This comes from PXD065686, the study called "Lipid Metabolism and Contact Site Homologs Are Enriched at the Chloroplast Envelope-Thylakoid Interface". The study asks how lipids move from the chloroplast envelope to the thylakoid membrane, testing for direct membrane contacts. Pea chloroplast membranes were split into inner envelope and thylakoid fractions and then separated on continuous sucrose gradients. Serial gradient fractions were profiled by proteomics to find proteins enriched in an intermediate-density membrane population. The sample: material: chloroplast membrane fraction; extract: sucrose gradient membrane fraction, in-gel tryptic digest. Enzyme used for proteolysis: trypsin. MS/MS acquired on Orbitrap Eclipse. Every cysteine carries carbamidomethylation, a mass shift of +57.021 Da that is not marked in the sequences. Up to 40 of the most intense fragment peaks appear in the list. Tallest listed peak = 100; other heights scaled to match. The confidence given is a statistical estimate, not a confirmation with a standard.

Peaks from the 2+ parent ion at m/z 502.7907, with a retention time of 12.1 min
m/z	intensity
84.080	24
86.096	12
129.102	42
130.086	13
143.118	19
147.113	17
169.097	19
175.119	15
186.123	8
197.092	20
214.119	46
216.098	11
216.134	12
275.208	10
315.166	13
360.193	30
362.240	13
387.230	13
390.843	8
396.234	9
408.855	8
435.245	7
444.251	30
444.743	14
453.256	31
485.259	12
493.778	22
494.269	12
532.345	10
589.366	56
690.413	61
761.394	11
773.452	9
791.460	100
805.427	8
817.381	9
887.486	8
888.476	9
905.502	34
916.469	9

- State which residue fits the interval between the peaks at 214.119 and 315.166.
  Spacing 101.047 -> threonine (T), residue mass 101.048.

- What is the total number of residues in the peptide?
  It has 10 residues.

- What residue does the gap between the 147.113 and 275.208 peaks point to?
  The two peaks differ by 128.095; this matches lysine (K), residue mass 128.095.

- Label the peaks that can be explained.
  y8 = 791.460, y7 = 690.413, y6 = 589.366, b2 = 214.119, y1-H2O = 129.102, y9 = 905.502, y9²⁺ = 453.256, y9-H2O²⁺ = 444.251, immonium K-NH3 = 84.080, b2-NH3 = 197.092, y1 = 147.113, y9-NH3²⁺ = 444.743, y8-H2O²⁺ = 387.230, b3 = 315.166, y1-NH3 = 130.086, y3 = 362.240, immonium L/I = 86.096, SK internal = 216.134, NT internal = 216.098, y5 = 532.345, y2 = 275.208, y8-H2O = 773.452, y9-NH3 = 888.476, y8²⁺ = 396.234, a2 = 186.123, y9-H2O = 887.486

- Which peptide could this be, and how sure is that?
  VNTTGGLSKK
Certainty: 99%